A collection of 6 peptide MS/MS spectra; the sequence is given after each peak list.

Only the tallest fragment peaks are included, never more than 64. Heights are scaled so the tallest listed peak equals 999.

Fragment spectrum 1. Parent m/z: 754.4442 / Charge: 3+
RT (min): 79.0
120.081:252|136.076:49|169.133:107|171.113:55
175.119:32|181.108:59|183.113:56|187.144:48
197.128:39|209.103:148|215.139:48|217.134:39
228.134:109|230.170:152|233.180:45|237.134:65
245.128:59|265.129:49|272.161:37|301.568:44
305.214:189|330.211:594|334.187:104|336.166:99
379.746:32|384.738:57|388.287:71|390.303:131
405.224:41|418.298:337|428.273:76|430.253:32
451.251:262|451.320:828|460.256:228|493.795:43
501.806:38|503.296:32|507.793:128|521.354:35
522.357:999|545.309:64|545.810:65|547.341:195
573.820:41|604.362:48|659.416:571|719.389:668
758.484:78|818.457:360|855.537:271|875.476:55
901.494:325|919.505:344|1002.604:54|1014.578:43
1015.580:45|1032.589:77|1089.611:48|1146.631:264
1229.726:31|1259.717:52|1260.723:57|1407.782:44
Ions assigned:
| m/z | ion |
|---|---|
| 522.357 | y2 |
| 451.320 | y1 |
| 719.389 | b4 |
| 330.211 | y3^2 |
| 659.416 | y3 |
| 818.457 | b5 |
| 919.505 | b6 |
| 418.298 | b1 |
| 901.494 | b6-H2O |
| 855.537 | y5 |
| 1146.631 | b9 |
| 120.081 | Imm-F |
| 547.341 | b2 |
| 305.214 | tag ion |
| 209.103 | int(HA) |
| 390.303 | a1 |
| 228.134 | int(LGG) |
| 169.133 | int(PV-CO) |
| 334.187 | int(PVH) |
| 758.484 | y4 |
| 1032.589 | b7 |
| 428.273 | y5^2 |
| 237.134 | int(VH) |
| 181.108 | int(HA-CO) |
| 245.128 | int(FP) |
| 1260.723 | b10 isotope |
| 171.113 | int(LG) |
| 1002.604 | y6 |
| 1259.717 | b10 |
| 1089.611 | b8 |
| 187.144 | int(TL-CO) |
| 604.362 | b3 |
| 215.139 | int(TL) |
| 1015.580 | b7-H2O isotope |
| 1014.578 | b7-H2O |
| 405.224 | int(PVHA) |
| 197.128 | int(PV) |
| 217.134 | int(FP-CO) |
| 501.806 | y6^2 |
| 272.161 | int(TLG) |
| 379.746 | y4^2 |
| 1229.726 | y9 |
Interpretation: [TMTpro]-IEGDVTLGGLFPVHAK[TMTpro]
Probability: 99%
Close rivals: none in contention

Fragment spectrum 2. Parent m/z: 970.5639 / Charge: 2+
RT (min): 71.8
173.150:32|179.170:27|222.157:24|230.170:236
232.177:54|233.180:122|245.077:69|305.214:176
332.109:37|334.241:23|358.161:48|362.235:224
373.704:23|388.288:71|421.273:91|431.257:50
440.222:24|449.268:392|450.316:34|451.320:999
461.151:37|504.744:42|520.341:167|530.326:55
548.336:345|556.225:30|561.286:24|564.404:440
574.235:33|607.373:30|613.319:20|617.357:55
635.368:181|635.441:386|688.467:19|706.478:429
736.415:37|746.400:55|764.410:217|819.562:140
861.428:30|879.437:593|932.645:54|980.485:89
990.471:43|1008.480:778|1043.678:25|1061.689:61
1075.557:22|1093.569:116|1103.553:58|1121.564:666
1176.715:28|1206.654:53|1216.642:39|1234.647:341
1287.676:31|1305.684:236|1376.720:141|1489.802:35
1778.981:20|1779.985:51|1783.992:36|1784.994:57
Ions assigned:
| m/z | ion |
|---|---|
| 451.320 | y1 |
| 1008.480 | b7 |
| 1121.564 | b8 |
| 879.437 | b6 |
| 564.404 | y2 |
| 706.478 | y4 |
| 449.268 | b2 |
| 635.441 | y3 |
| 548.336 | b3 |
| 1234.647 | b9 |
| 1305.684 | b10 |
| 362.235 | b1 |
| 764.410 | b5 |
| 635.368 | b4 |
| 305.214 | tag ion |
| 520.341 | a3 |
| 1376.720 | b11 |
| 819.562 | y5 |
| 1093.569 | a8 |
| 421.273 | a2 |
| 980.485 | a7 |
| 245.077 | int(ED) |
| 1061.689 | y7 |
| 1103.553 | b8-H2O |
| 746.400 | b5-H2O |
| 617.357 | b4-H2O |
| 530.326 | b3-H2O |
| 932.645 | y6 |
| 1206.654 | a9 |
| 431.257 | b2-H2O |
| 358.161 | int(DEL) |
| 990.471 | b7-H2O |
| 1216.642 | b9-H2O |
| 736.415 | a5 |
| 461.151 | int(SEDE) |
| 332.109 | int(SED) |
| 1489.802 | b12 |
| 1287.676 | b10-H2O |
| 607.373 | a4 |
| 861.428 | b6-H2O |
| 1176.715 | y8 |
| 1043.678 | y7-H2O |
| 334.241 | a1 |
| 688.467 | y4-H2O |
Interpretation: [TMTpro]-GSVSEDELIAAIK[TMTpro]
Probability: 99%
Close rivals: none in contention

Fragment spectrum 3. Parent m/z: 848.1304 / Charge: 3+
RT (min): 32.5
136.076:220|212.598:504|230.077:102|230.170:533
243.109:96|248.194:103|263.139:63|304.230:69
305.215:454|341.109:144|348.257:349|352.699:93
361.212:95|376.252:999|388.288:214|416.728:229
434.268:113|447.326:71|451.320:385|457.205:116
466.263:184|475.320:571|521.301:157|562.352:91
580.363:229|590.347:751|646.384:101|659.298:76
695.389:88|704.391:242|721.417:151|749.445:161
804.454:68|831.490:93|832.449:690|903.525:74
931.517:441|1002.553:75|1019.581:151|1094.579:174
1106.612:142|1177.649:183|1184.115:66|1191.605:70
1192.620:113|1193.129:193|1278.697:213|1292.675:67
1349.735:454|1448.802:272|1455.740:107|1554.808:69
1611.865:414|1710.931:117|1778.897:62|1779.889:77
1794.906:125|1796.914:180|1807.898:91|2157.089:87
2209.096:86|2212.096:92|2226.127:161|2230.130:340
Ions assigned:
| m/z | ion |
|---|---|
| 376.252 | b1 |
| 590.347 | b3 |
| 832.449 | b5 |
| 475.320 | b2 |
| 305.215 | tag ion |
| 1349.735 | y10 |
| 931.517 | b6 |
| 1611.865 | y12 |
| 451.320 | y1 |
| 348.257 | a1 |
| 1448.802 | y11 |
| 704.391 | b4 |
| 580.363 | y2 |
| 136.076 | Imm-Y |
| 1278.697 | y9 |
| 1177.649 | y8 |
| 1094.579 | b7 |
| 1019.581 | y6 |
| 1106.612 | y7 |
| 1710.931 | y13 |
| 457.205 | int(VDNQ) |
| 230.077 | int(DN) |
| 243.109 | int(NQ) |
| 562.352 | a3 |
| 695.389 | y3 |
| 1002.553 | y6-NH3 |
| 903.525 | a6 |
| 447.326 | a2 |
| 804.454 | a5 |
| 263.139 | int(VY) |
Interpretation: [TMTpro]-AVDNQVYVATASPARDEK[TMTpro]
Probability: 99%
Close rivals: none in contention

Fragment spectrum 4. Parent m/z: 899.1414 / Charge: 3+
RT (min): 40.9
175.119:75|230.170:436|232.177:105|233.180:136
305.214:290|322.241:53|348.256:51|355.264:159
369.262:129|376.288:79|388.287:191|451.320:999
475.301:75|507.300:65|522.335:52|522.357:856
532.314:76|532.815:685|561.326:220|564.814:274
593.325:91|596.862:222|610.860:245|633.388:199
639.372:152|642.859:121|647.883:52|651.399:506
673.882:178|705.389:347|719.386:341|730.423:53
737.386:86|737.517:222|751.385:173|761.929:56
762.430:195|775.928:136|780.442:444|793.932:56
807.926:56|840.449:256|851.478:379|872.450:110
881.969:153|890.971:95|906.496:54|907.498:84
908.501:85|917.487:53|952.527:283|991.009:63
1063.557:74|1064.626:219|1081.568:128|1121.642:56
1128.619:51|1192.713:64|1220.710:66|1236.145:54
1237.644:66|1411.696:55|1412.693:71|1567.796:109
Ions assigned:
| m/z | ion |
|---|---|
| 451.320 | y1 |
| 522.357 | y2 |
| 651.399 | y3 |
| 780.442 | y4 |
| 851.478 | y5 |
| 305.214 | tag ion |
| 952.527 | y6 |
| 564.814 | b4^2 |
| 737.517 | b1 |
| 1064.626 | b4-CH4SO |
| 633.388 | y3-H2O |
| 762.430 | y4-H2O |
| 751.385 | b8^2 |
| 369.262 | b1^2 |
| 1081.568 | y7 |
| 642.859 | b6^2 |
| 872.450 | b10^2 |
| 1567.796 | y12 |
| 593.325 | b5^2 |
| 1063.557 | y7-H2O |
| 1412.693 | y10 isotope |
| 1220.710 | b6-CH4SO |
| 507.300 | b3^2 |
| 807.926 | b9^2 |
| 1121.642 | b5-CH4SO |
| 1411.696 | y10 |
| 1128.619 | b4 |
Interpretation: [TMTpro]-K[TMTpro]M[Oxidation]EDGVGC[Carbamidomethyl]LETAEEAK[TMTpro]
Probability: 99%
Close rivals: none in contention

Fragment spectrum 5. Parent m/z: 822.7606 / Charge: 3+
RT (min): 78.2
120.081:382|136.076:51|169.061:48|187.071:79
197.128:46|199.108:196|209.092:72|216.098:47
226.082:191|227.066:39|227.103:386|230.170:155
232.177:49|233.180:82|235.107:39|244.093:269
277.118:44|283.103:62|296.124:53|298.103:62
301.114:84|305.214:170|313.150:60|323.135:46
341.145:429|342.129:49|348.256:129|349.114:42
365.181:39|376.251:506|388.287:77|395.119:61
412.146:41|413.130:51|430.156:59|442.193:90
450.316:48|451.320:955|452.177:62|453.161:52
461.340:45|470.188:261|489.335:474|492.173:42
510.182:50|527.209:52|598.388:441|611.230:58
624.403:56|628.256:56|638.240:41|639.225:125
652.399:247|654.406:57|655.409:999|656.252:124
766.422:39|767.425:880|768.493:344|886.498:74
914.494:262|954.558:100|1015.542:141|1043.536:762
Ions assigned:
| m/z | ion |
|---|---|
| 655.409 | y3 |
| 451.320 | y1 |
| 767.425 | b4 |
| 1043.536 | b6 |
| 376.251 | b1 |
| 489.335 | b2 |
| 598.388 | y2 |
| 341.145 | int(PEN) |
| 227.103 | int(EP) |
| 120.081 | Imm-F |
| 768.493 | y4 |
| 244.093 | int(EN) |
| 914.494 | b5 |
| 470.188 | int(EPEN) |
| 652.399 | b3 |
| 199.108 | int(EP-CO) |
| 226.082 | int(EN-H2O) |
| 305.214 | tag ion |
| 1015.542 | a6 |
| 348.256 | a1 |
| 656.252 | int(PENEGE) |
| 954.558 | y6 |
| 301.114 | int(NEG) |
| 187.071 | int(EG) |
| 886.498 | a5 |
| 209.092 | int(EP-H2O) |
| 283.103 | int(NEG-H2O) |
| 430.156 | int(ENEG) |
| 624.403 | a3 |
| 527.209 | int(PENEG) |
| 136.076 | Imm-Y |
| 169.061 | int(EG-H2O) |
| 216.098 | int(EN-CO) |
| 323.135 | int(PEN-H2O) |
| 461.340 | a2 |
| 277.118 | int(FE) |
Interpretation: [TMTpro]-ALYDFEPENEGELGFK[TMTpro]
Probability: 99%
Close rivals: none in contention

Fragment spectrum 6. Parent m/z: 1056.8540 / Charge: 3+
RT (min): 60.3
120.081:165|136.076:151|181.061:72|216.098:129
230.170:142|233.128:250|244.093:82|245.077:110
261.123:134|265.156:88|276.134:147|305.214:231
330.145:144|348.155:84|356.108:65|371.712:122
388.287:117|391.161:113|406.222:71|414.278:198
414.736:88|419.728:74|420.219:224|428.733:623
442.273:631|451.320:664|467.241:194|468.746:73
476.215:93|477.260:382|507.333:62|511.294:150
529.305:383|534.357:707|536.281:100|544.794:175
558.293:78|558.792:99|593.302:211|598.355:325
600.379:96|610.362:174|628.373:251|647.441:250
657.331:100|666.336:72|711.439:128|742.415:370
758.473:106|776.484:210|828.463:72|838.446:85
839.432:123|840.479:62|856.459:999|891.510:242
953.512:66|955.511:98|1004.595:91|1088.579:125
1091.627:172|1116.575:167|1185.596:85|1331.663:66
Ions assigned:
| m/z | ion |
|---|---|
| 856.459 | b5 |
| 534.357 | y2-CH4SO |
| 451.320 | y1 |
| 442.273 | b1 |
| 428.733 | b5^2 |
| 529.305 | b2 |
| 477.260 | b6^2 |
| 742.415 | b4 |
| 598.355 | y2 |
| 628.373 | b3 |
| 233.128 | int(PY-CO) |
| 647.441 | y3-CH4SO |
| 891.510 | y5-CH4SO |
| 305.214 | tag ion |
| 420.219 | b5-NH3^2 |
| 593.302 | b8-H2O^2 |
| 776.484 | y4-CH4SO |
| 414.278 | a1 |
| 610.362 | b3-H2O |
| 1091.627 | y7-CH4SO |
| 1116.575 | b7 |
| 120.081 | Imm-F |
| 136.076 | Imm-Y |
| 511.294 | b2-H2O |
| 276.134 | int(QF) |
| 330.145 | int(PYS-H2O) |
| 261.123 | int(PY) |
| 216.098 | int(SQ) |
| 711.439 | y3 |
| 1088.579 | a7 |
| 839.432 | b5-NH3 |
| 371.712 | b4^2 |
| 391.161 | int(FQD) |
| 245.077 | int(DE) |
| 657.331 | b9-H2O^2 |
| 558.792 | b7^2 |
| 955.511 | y5 |
| 600.379 | a3 |
| 476.215 | int(PYSQ) |
| 1004.595 | y6-CH4SO |
| 265.156 | b2^2 |
| 1185.596 | b8-H2O |
| 838.446 | b5-H2O |
| 348.155 | int(PYS) |
| 244.093 | int(QD) |
| 419.728 | b5-H2O^2 |
| 468.746 | b6-NH3^2 |
| 666.336 | b9^2 |
| 828.463 | a5 |
| 1331.663 | b9 |
| 953.512 | b6 |
| 840.479 | y4 |
Interpretation: [TMTpro]-HSVNNPYSQFQDEYSLDEIM[Oxidation]K[TMTpro]
Probability: 99%
Close rivals: none in contention

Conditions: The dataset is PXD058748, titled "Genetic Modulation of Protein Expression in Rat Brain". Material from Rattus norvegicus was analysed. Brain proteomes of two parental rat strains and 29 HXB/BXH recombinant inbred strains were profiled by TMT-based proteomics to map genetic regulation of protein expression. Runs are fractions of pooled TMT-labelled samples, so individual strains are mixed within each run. The protease used was trypsin. Instrument and fragmentation method: Orbitrap Fusion, HCD.